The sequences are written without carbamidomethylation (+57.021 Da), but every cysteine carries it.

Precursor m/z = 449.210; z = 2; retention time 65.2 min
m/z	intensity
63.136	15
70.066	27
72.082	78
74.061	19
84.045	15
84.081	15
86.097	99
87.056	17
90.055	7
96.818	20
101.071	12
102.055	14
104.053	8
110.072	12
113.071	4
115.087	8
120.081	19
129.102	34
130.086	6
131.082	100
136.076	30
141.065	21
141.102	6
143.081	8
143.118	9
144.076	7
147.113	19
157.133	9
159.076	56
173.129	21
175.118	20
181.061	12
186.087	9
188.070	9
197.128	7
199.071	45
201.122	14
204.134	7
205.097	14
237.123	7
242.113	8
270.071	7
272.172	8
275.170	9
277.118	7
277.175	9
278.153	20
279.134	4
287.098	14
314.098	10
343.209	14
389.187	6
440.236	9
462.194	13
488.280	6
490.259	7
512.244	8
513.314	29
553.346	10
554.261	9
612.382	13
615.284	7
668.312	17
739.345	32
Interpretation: SAANFEMK (very high, 99%)
Modifications: none
Monoisotopic mass: 896.4062 Da
Cleavages seen: 5 of 7
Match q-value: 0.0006
Precursor neutral mass: 896.405 Da
Residues whose order the peaks leave open: S1-A2, F5-E6
Peak labels:
63.136	15	none
70.066	27	none
72.082	78	none
74.061	19	none
84.045	15	imm(E-H2O)
84.081	15	imm(K-NH3)
86.097	99	none
87.056	17	imm(N)
90.055	7	none
96.818	20	none
101.071	12	none
102.055	14	imm(E)
104.053	8	imm(M)
110.072	12	none
113.071	4	none
115.087	8	none
120.081	19	imm(F)
129.102	34	y_1-H2O
130.086	6	y_1-NH3
131.082	100	a_2
136.076	30	none
141.065	21	b_2-H2O
141.102	6	none
143.081	8	none
143.118	9	none
144.076	7	none
147.113	19	y_1
157.133	9	none
159.076	56	b_2
173.129	21	none
175.118	20	none
181.061	12	none
186.087	9	none
188.070	9	none
197.128	7	none
199.071	45	none
201.122	14	none
204.134	7	none
205.097	14	none
237.123	7	none
242.113	8	none
270.071	7	none
272.172	8	none
275.170	9	none
277.118	7	none
277.175	9	none
278.153	20	y_2
279.134	4	none
287.098	14	none
314.098	10	none
343.209	14	none
389.187	6	y_3-H2O
440.236	9	none
462.194	13	none
488.280	6	none
490.259	7	none
512.244	8	none
513.314	29	none
553.346	10	none
554.261	9	y_4
612.382	13	none
615.284	7	none
668.312	17	y_5
739.345	32	y_6

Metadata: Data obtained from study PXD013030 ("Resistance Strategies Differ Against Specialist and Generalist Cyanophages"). Recorded for this sample: organism: Synechococcus; treatment: cyanophage infection. Digestion was done with trypsin. Setup: Q Exactive, HCD.